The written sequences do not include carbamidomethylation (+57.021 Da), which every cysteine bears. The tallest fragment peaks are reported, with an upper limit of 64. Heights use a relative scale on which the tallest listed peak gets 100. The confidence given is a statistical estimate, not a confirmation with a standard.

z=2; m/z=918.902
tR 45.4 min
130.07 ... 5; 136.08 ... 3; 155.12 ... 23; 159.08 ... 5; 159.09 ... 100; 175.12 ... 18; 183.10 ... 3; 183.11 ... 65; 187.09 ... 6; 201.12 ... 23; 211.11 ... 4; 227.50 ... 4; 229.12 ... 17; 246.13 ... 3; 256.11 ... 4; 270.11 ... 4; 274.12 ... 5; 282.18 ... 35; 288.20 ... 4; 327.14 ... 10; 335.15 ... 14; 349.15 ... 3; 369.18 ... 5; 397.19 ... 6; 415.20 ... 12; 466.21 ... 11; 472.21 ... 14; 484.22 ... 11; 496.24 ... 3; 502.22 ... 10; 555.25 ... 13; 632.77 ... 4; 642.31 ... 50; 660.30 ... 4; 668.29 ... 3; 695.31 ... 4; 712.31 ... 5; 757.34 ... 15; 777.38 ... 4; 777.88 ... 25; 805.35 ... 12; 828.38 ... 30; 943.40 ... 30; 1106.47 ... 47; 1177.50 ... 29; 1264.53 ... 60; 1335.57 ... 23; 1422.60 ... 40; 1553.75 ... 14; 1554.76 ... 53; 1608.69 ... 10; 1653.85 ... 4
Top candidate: EVWSASAYDADGLHCR
Probability: 0.99
Competing matches: none close
Modified residues: only the fixed ones; Chemical formula: C78H113N23O27S; Calculated mass: 1835.7897 Da; Matched intensity: 66%; Backbone bonds with an ion: 13 of 15; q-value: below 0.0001; From protein: Oxidoreductase, FAD/FMN-binding (MXAN_3389, Q1D6Y7); Location: 117-132; Neutral mass: 1835.789 Da
Peaks accounted for: 175.12 = y1, 335.15 = y2, 472.21 = y3, 642.31 = y5, 757.34 = y6, 828.38 = y7, 943.40 = y8, 1106.47 = y9, 1177.50 = y10, 1264.53 = y11, 632.77 = y11(2+), 1335.57 = y12, 668.29 = y12(2+), 1422.60 = y13, 1608.69 = y14, 229.12 = b2, 415.20 = b3, 502.22 = b4, 660.30 = b6, 211.11 = b2-18, 397.19 = b3-18, 484.22 = b4-18, 555.25 = b5-18, 201.12 = a2, 256.11 = internal WS-18, 274.12 = internal WS, 136.08 = Y immonium, 159.09 = W immonium

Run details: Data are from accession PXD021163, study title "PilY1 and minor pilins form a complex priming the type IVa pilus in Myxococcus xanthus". Organism of origin: Myxococcus xanthus DK 1622. Sample conditions: strain: DK1622 derivative. Digestion of the proteins employed trypsin. Acquisition was done on Q Exactive.